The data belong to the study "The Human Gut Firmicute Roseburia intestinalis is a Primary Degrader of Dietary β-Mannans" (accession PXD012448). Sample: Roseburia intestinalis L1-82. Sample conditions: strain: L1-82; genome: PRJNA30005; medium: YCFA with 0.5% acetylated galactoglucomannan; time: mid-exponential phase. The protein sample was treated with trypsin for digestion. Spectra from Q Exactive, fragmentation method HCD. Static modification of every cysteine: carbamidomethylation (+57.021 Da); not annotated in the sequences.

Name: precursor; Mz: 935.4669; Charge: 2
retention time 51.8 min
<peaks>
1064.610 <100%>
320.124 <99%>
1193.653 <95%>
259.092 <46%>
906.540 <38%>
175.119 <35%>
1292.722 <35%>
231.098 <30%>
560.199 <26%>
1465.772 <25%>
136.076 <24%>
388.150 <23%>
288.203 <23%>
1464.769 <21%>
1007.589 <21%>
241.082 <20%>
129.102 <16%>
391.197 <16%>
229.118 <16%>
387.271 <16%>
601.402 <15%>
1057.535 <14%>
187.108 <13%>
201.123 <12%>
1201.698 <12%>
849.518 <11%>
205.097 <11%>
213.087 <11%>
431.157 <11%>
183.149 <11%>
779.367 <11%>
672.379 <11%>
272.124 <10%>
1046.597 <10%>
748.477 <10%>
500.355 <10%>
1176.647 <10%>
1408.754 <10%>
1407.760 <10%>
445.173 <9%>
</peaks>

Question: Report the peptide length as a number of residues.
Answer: Residues: 17.

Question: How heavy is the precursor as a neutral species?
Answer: 1868.919 Da. Working: subtract the proton mass 1.00728 from the m/z, then multiply by 2.

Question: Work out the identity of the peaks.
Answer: y1 +R = 175.12, y2 +L = 288.20, y3 +V = 387.27, y4 +L = 500.36, y5 +T = 601.40, y6 +F = 748.48, y7 +T = 849.52, y8 +G = 906.54, y9 +T = 1007.59, y10 +G = 1064.61, y11 +E = 1193.65, y12 +V = 1292.72, y13 +D = 1407.76, y14 +G = 1464.77, b2 +EE = 259.09, y10-H2O = 1046.60, b2-H2O = 241.08, b3-H2O = 388.15, b4-H2O = 445.17, b5-H2O = 560.20, a2 = 231.10, int VE-CO = 201.12, int FG = 205.10, int VE = 229.12, int GDV = 272.12, int FGD = 320.12, y13 isotope = 1408.75, y14 isotope = 1465.77

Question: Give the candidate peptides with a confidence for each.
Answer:
- EEFGDVEGTGTFTLVLR: firm